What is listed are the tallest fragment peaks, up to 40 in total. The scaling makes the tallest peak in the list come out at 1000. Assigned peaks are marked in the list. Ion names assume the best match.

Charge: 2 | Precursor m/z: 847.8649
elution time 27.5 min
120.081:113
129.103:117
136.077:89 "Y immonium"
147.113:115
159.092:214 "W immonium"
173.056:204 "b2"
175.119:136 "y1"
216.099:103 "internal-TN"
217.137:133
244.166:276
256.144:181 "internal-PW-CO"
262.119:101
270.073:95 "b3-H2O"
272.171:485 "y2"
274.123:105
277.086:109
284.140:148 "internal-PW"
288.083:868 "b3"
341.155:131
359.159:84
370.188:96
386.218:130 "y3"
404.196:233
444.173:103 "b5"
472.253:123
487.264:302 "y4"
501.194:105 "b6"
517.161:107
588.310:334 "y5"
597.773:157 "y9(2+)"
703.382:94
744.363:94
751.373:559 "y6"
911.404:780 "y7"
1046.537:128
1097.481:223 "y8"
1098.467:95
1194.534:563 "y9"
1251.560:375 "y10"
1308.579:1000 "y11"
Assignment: DGDVGGPWC[Carbamidomethyl]YTTNPR
Assignment confidence: confident, 99%
Formula: C72H103N21O25S
Precursor mass error: -0.1 ppm
Cleavages seen: 13 of 14
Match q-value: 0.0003
Source protein: Plasminogen (PLG, P00747)
Protein's organism: Homo sapiens
Precursor neutral mass: 1693.715 Da
Cleavage: one end was not made by the enzyme
Order taken from the database: D1-G2

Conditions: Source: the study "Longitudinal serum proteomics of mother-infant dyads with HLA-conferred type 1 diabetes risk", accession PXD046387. Sample origin: Homo sapiens. Sample conditions: material: serum; clinical group: HLA-conferred type 1 diabetes risk. Digestion enzyme: trypsin. The peptide ions were fragmented by HCD; the mass spectrometer was Q Exactive HF.